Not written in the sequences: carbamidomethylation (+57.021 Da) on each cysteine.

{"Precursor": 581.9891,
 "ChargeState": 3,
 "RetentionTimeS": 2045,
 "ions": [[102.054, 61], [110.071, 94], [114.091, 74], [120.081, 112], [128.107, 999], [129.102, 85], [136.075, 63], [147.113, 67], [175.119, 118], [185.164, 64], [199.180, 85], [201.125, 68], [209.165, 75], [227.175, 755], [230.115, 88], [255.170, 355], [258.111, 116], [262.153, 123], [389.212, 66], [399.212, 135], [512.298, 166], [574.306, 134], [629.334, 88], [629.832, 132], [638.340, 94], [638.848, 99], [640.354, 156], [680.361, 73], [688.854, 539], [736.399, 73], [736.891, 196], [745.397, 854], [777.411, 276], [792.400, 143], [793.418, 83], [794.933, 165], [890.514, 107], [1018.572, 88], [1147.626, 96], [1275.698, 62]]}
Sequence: [Acetyl]-LVLTQEQLHQLHSR - 99%
Modified residues: acetylation on the N-terminus
Formula: C76H126N24O23
Explained intensity: 81%
From protein: Dynactin subunit 1 (DCTN1, Q14203)
Precursor neutral mass: 1742.945 Da
Fragment annotation: 175.119 [y_1] | 262.153 [y_2] | 399.212 [y_3] | 512.298 [y_4] | 640.354 [y_5] | 777.411 [y_6] | 389.212 [y_6 2+] | 1018.572 [y_8] | 574.306 [y_9 2+] | 638.340 [y_10 2+] | 688.854 [y_11 2+] | 745.397 [y_12 2+] | 794.933 [y_13 2+] | 255.170 [b_2] | 629.334 [y_10-H2O 2+] | 736.399 [y_12-H2O 2+] | 736.891 [y_12-NH3 2+] | 128.107 [a_1] | 227.175 [a_2] | 230.115 [TQ internal] | 258.111 [QE internal] | 102.054 [imm E] | 110.071 [imm H] | 629.832 [y_10-H2O 2+ M+1]

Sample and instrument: Sample origin: Homo sapiens. The enzyme used for digestion was trypsin. Method used for fragmentation: HCD.